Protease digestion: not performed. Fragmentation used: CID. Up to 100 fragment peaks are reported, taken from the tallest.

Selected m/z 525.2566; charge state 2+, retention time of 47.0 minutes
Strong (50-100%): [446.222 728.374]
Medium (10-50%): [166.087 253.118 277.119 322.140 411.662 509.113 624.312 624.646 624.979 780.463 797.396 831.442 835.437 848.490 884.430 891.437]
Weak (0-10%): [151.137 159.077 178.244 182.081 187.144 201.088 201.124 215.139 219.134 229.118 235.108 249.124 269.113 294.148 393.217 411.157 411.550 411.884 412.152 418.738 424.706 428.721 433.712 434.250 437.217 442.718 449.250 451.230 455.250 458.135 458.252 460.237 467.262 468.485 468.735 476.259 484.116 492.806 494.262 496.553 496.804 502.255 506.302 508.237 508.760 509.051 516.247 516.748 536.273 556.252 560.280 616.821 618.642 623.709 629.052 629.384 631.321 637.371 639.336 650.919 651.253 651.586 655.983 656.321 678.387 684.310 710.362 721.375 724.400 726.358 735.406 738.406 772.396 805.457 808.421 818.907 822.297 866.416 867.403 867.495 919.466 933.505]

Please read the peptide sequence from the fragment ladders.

Since the precursor at m/z 525.2566 has charge 2+, its neutral mass is 1048.499 Da.

With water plus a proton (19.018) as the starting point, the y ladder from the C-terminus reads:
y1 166.087: +147.069 = F
y2 253.118: +87.031 = S
y4 494.262: +241.144 = a gap that may be L/I + Q (this step gives no order)
y5 631.321: +137.059 = H
y6 728.374: +97.053 = P
y7 891.437: +163.063 = Y
Step from the last y ion to MH+: 158.07 = a gap that may be A + S, or G + T (this step gives no order)

With a proton (1.007) as the starting point, the b ladder from the N-terminus reads:
b2 159.077: +158.070 = a gap that may be A + S, or G + T (this step gives no order)
b3 322.140: +163.063 = Y
b5 556.252: +234.112 = a gap that may be A + Y, or F + S, or H + P (this step gives no order)
b6 684.310: +128.058 = Q
b7 797.396: +113.086 = L/I
b8 884.430: +87.034 = S
End of the b ladder to MH+ - H2O: 147.07 = F

So far the sequence reads <158.070>YPHQLSF, with masses in place of the unread parts. Mass does not tell L from I, so L stands for either.

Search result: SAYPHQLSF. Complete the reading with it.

The gap of 158.070 is SA, calculated 158.069.
Calculated mass 1048.498 Da; observed 1048.499 Da.

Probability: 0.99
Ions assigned:
y6: 728.374
y7²⁺: 446.222
y7: 891.437
b8: 884.430
b7: 797.396
y2: 253.118
b3: 322.140
y1: 166.087
b8²⁺: 442.718
y6-H2O: 710.362
y7-H2O²⁺: 437.217
b8-NH3: 867.403
a6: 656.321
y5: 631.321
int(LS): 201.124
b8-H2O²⁺: 433.712
b8-H2O: 866.416
b6: 684.310
precursor-NH3²⁺: 516.748
b5: 556.252
precursor-H2O²⁺: 516.247
y2-H2O: 235.108
y4: 494.262
a3: 294.148
b2: 159.077
int(PHQL): 476.259